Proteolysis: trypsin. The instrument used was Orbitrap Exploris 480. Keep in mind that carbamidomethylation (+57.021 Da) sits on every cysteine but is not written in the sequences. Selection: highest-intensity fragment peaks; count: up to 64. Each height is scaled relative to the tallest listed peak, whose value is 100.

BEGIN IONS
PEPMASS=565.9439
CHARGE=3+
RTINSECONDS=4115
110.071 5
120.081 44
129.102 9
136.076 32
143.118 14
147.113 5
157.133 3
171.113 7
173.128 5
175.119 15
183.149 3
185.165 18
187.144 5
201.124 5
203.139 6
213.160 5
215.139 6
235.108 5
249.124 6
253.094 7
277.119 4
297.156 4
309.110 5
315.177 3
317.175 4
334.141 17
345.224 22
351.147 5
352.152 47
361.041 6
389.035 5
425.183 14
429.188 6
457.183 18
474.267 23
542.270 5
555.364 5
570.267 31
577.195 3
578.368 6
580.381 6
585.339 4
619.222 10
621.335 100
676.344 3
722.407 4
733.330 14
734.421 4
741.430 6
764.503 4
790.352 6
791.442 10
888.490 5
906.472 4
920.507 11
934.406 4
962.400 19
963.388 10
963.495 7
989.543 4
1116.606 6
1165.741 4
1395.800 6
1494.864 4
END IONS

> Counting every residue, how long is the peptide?
15 residues in total.

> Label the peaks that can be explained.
{"y1": 175.12, "y3": 345.22, "y4": 474.27, "y5": 621.34, "y6": 734.42, "y7": 791.44, "y8": 906.47, "y9": 963.50, "b2": 253.09, "b4": 457.18, "b5": 570.27, "b6": 733.33, "b7": 790.35, "b9": 962.40, "a4": 429.19, "a5": 542.27, "a9": 934.41, "internal-GI-CO": 143.12, "internal-GI": 171.11, "internal-FE-CO": 249.12, "internal-FE": 277.12, "internal-FEG": 334.14, "immonium H": 110.07, "immonium F": 120.08, "immonium Y": 136.08}

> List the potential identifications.
DHGFLYGDGIFEGIR
P(correct): 99%